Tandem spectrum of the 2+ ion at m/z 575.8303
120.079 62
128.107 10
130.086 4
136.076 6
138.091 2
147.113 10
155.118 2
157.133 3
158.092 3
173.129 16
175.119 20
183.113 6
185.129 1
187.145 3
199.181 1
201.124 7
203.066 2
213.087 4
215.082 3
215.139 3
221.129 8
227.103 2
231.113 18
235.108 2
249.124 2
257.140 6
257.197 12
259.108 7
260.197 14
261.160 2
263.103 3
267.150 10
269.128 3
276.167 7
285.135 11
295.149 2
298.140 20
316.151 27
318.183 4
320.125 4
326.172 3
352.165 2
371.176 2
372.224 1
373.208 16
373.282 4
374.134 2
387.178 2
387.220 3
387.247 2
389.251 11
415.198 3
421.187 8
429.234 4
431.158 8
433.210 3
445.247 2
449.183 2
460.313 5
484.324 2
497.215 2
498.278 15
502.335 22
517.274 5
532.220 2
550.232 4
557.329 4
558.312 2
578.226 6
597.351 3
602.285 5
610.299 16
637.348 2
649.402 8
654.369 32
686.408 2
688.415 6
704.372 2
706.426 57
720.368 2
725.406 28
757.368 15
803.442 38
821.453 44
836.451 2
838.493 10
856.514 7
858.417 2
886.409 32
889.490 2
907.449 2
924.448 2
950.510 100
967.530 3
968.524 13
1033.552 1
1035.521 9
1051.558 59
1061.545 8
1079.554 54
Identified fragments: 120.08 (imm(F)); 373.21 (y3+); 147.11 (y1+); 267.15 (a2+); 856.51 (y8+); 130.09 (y1-NH3+); 686.41 (y6+); 352.17 (b3+)
Candidate: FFGITIVPEK
Confidence: very likely
Modified residues: none; Elemental formula: C57H87N11O14; Mass error: +2.3 ppm; Share of listed intensity explained: 11%; Backbone bonds with an ion: 5 of 9; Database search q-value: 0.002; Observed mass: 1149.646 Da; Order taken from the database: T5-V7, P8-E9

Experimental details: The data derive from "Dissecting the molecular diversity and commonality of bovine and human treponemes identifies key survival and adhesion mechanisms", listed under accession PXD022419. Experimental condition: organism: Treponema phagedenis; material: cell pellet. Enzymatic digestion was performed using trypsin. MS instrument: Q Exactive.